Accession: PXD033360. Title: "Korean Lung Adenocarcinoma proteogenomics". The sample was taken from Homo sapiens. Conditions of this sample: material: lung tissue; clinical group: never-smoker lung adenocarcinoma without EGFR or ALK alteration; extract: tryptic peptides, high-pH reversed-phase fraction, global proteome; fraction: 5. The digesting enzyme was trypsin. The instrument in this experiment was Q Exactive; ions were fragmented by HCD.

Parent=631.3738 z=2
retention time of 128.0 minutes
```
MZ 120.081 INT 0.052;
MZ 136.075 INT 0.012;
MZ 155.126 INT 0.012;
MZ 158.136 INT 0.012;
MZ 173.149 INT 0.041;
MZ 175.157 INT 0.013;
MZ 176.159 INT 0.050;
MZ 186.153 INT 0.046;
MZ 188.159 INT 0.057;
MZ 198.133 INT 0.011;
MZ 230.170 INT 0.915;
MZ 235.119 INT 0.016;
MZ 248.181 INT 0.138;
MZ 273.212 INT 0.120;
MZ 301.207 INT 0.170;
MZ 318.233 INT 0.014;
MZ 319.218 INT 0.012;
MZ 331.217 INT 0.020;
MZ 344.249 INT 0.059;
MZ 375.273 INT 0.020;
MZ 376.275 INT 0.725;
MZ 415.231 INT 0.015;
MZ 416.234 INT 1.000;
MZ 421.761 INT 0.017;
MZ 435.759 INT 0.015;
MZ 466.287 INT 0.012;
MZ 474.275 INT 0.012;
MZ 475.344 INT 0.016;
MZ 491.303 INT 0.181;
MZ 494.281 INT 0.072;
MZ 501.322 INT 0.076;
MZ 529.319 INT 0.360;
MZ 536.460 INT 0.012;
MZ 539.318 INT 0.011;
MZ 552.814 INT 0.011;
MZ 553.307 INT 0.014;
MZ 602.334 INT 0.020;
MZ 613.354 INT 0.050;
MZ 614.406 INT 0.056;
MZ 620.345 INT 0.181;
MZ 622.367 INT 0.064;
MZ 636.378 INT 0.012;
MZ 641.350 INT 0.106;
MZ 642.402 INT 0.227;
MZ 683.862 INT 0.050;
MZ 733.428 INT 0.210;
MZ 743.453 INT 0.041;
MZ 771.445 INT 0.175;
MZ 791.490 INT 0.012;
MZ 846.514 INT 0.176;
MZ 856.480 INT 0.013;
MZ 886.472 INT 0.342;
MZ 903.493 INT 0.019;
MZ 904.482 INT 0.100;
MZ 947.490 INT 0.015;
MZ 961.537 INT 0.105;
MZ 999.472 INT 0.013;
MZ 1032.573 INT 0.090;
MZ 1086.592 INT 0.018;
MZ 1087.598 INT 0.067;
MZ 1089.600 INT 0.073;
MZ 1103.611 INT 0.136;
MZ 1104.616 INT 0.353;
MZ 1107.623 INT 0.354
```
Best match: (tmt)-ADILEDK(tmt) - secure
Molecular formula: C50[13C]8H98N10[15N]2O18 | Calculated mass: 1260.7331 Da | Share of listed intensity explained: 69% | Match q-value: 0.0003 | Protein match: Heterogeneous nuclear ribonucleoprotein M (HNRNPM, P52272) | Taxon: Homo sapiens
Explained peaks:
416.234 b2
230.170 tag ion
376.275 y1
529.319 b3
886.472 b6
642.402 b4
733.428 y4
491.303 y2
620.345 y3
846.514 y5
771.445 b5
301.207 b1
273.212 a1
961.537 y6
501.322 a3
622.367 prec-H2O++
614.406 a4
743.453 a5
602.334 y3-H2O
474.275 y2-NH3